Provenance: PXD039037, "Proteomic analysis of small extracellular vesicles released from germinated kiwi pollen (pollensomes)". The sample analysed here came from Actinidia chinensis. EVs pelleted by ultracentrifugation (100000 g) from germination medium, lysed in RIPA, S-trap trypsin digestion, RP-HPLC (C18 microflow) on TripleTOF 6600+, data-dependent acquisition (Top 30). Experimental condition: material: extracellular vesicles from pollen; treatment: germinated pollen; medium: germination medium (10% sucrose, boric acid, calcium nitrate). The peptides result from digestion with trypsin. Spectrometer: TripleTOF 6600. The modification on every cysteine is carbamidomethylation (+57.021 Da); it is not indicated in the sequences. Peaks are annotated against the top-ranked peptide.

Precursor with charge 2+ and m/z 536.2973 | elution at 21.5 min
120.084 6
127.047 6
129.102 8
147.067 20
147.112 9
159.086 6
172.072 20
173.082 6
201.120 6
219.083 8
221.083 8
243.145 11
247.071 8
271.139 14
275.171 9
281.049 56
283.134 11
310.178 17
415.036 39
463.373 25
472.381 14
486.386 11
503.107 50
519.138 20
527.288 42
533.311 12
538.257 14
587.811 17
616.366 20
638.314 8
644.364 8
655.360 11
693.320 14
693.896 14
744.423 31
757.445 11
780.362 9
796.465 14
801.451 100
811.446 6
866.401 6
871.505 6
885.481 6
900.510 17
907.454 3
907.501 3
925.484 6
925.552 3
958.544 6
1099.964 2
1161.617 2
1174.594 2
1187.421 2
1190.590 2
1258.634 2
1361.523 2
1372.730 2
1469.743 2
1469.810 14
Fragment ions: 147.112 (y1); 275.171 (y2); 616.366 (y5); 744.423 (y6); 801.451 (y7); 900.510 (y8); 172.072 (b2); 271.139 (b3); 925.484 (b9); 129.102 (y1-H2O); 538.257 (b6-NH3); 907.454 (b9-H2O); 243.145 (a3); 527.288 (precursor-H2O^2)
Best match: GNVGQVLEQK
Confidence: 90%
Modifications: none
Calculated monoisotopic mass: 1070.5720 Da
Mass error: +7.5 ppm
Intensity explained: 37%
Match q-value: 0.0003
Source protein: ABC transporter E family member (CEY00_Acc10365, A0A2R6R5P6)
Position in protein: 182-191
Species: Actinidia chinensis
Order not shown by the fragments: G1-N2, V6-E8